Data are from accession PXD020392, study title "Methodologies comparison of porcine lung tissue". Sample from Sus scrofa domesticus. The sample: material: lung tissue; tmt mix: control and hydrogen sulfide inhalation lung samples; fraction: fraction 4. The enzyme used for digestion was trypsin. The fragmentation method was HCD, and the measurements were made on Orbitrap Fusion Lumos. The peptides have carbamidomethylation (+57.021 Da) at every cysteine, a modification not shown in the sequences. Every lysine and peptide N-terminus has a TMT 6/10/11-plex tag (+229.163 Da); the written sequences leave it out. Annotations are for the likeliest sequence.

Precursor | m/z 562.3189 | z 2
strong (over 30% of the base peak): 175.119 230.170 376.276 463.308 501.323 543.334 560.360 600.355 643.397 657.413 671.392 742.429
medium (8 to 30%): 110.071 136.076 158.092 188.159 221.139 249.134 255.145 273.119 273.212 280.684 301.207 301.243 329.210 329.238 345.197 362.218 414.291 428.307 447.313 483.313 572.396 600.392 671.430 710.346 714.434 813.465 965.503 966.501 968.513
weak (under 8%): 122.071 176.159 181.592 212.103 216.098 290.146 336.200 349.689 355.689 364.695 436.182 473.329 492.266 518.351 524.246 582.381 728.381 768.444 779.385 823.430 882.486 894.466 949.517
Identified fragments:
ion	m/z
y1 +R	175.119
y2 +D	290.146
y4 +AY	524.246
y6 +SV	710.346
y7 +L	823.430
b1 +A	301.207
b2 +L	414.291
b3 +S	501.323
b4 +V	600.392
b5 +A	671.430
b7 +YD	949.517
y1-NH3	158.092
y2-NH3	273.119
y3-NH3	436.182
b3-H2O	483.313
b4-H2O	582.381
a1	273.212
a3	473.329
a4	572.396
Imm-Y	136.076
tag ion	230.170
Best candidate: ALSVAYDR
Certainty: confident, 99%
Close rivals: none found
Modified residues: only the fixed ones; Share of listed intensity explained: 32%; Cleavages seen: 7 of 7; Order not fixed by the main ion series: none